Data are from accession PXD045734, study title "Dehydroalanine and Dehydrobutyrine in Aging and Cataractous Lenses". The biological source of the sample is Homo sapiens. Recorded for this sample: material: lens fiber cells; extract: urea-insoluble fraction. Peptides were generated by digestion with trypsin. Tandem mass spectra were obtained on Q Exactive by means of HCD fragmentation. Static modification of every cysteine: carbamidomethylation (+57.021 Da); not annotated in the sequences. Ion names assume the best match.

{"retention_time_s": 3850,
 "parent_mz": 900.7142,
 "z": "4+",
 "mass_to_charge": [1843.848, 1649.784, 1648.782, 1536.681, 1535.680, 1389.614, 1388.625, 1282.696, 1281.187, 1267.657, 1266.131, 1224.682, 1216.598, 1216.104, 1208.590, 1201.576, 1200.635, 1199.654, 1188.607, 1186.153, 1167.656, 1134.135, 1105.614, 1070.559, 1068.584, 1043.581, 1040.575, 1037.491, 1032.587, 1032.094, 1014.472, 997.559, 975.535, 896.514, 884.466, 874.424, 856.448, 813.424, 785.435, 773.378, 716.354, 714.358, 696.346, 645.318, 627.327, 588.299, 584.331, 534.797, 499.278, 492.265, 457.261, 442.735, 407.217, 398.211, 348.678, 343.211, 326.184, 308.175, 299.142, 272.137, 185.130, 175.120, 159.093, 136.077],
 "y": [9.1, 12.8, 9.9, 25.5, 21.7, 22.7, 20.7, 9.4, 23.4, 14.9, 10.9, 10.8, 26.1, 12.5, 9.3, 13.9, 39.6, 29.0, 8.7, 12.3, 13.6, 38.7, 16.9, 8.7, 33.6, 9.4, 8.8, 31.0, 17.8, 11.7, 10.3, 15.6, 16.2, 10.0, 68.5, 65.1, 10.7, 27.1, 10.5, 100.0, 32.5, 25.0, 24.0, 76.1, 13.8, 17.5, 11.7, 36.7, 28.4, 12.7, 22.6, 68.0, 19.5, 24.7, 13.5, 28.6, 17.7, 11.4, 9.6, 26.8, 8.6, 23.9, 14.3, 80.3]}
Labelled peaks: {"y1": 175.120, "y3": 343.211, "y4": 457.261, "y5": 588.299, "y6": 645.318, "y7": 716.354, "y8": 773.378, "y9": 874.424, "y10": 1037.491, "y13": 1388.625, "y14": 1535.680, "y15": 1648.782, "y23 2+": 1216.104, "b2": 272.137, "b6": 627.327, "b7": 714.358, "b8": 813.424, "b8 2+": 407.217, "b9": 884.466, "b9 2+": 442.735, "b10": 997.559, "b10 2+": 499.278, "b11": 1068.584, "b11 2+": 534.797, "b12": 1167.656, "b12 2+": 584.331, "b13": 1224.682, "b20 2+": 975.535, "b22 2+": 1105.614, "b23 2+": 1134.135, "b24 2+": 1199.654, "b25 2+": 1281.187, "y3-NH3": 326.184, "b7-H2O": 696.346, "b7-H2O 2+": 348.678, "b8-H2O 2+": 398.211, "a8": 785.435, "internal AL": 185.130, "internal LGH": 308.175, "imm. Y": 136.077, "y23 2+ 13C": 1216.598, "y14 13C": 1536.681, "y15 13C": 1649.784}
Sequence: RN[Deamidated]GQLGSVALAVGFSLALGHLFGMYYTGAGMNPAR picked at isotope +2 0.90
Formula: C161H249N45O45S2 | Theoretical neutral mass: 3596.8021 Da | Explained intensity: 82% | Backbone bonds with an ion: 23 of 34 | Protein match: Lens fiber major intrinsic protein (MIP, P30301) | Residues: 153-187 | Protein's organism: Homo sapiens | Neutral mass: 3598.828 Da (M+2 peak) | Stretches of unproven order: R1-N2, G3-G6, F14-H20, P33-A34